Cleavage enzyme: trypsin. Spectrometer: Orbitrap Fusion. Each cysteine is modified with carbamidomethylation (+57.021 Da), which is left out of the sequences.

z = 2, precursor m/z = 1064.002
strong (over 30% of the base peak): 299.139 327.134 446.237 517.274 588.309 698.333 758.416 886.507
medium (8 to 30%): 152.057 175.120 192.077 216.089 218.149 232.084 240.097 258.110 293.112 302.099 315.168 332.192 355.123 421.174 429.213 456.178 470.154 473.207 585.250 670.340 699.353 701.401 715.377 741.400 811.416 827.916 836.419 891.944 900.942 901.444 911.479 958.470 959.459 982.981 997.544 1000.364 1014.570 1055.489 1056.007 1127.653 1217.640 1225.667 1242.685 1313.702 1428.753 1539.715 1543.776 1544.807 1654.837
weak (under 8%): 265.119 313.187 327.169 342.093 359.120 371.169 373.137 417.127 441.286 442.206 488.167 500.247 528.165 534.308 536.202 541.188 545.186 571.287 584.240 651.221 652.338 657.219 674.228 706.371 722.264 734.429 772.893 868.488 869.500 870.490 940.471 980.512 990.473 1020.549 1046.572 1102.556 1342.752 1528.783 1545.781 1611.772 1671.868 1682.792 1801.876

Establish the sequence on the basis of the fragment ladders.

Precursor record: m/z 1064.002 | charge 2+ | neutral mass 2125.989 Da.

The y-ion series, read from the C-terminus, with a start of 19.018 (water plus a proton):
y2 218.149: +199.131 = a gap that may be A + K (this step gives no order)
y3 332.192: +114.043 = N
y4 446.237: +114.045 = N
y5 517.274: +71.037 = A
y6 588.309: +71.035 = A
y7 701.401: +113.092 = L/I
y8 758.416: +57.015 = G
y9 886.507: +128.091 = K
y10 1014.570: +128.063 = Q
y11 1127.653: +113.083 = L/I
y12 1242.685: +115.032 = D
y(n) 1428.753: +186.068 = a gap that may be W, or A + D, or E + G (this step gives no order)
y(n) 1543.776: +115.023 = D
From the final y ion to the whole peptide (MH+): 583.22 = a gap (residues unknown)

b series, N-terminal residue first, counted from a proton (1.007):
b2 327.134: +326.127 = a mass that would fit Y + Y
b3 456.178: +129.044 = E
b4 584.240: +128.062 = Q
b(n) 1000.364: +416.124 = a gap (residues unknown)
b(n) 1539.715: +539.351 = a gap (residues unknown)

These singly charged ions give only part of the sequence: <gap 326.127>EQD<gap 186.068>DLQKGLAANN<gap 199.131>. L = Leu or Ile.

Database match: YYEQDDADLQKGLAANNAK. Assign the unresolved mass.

- YY: calculated 326.127, observed 326.127
- DA: calculated 186.064, observed 186.068
- AK: calculated 199.132, observed 199.131
Its calculated mass is 2125.992 Da, and the precursor gives 2125.989.

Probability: 0.99
Labelled peaks: 218.149: y2, 240.097: internal EQ-H2O, 258.110: internal EQ, 265.119: internal YE-CO, 293.112: internal YE, 299.139: a2, 302.099: internal DDA, 313.187: internal GLAA, 315.168: y3-NH3, 327.134: b2, 332.192: y3, 355.123: internal EQD-H2O, 359.120: internal QDD, 371.169: internal AANN, 373.137: internal EQD, 417.127: internal DDAD, 421.174: internal YEQ, 429.213: y4-NH3, 446.237: y4, 456.178: b3, 488.167: internal EQDD, 500.247: y5-NH3, 517.274: y5, 536.202: internal YEQD, 571.287: y6-NH3, 584.240: b4, 588.309: y6, 701.401: y7, 706.371: y14-NH3 2+, 741.400: y8-NH3, 758.416: y8, 827.916: y16-NH3 2+, 836.419: y16 2+, 869.500: y9-NH3, 886.507: y9, 891.944: y17-H2O 2+, 900.942: y17 2+, 901.444: y17 2+ M+1, 997.544: y10-NH3, 1000.364: b8, 1014.570: y10, 1055.489: precursor-NH3 2+, 1127.653: y11, 1225.667: y12-NH3, 1242.685: y12, 1313.702: y13, 1428.753: y14, 1539.715: b13, 1543.776: y15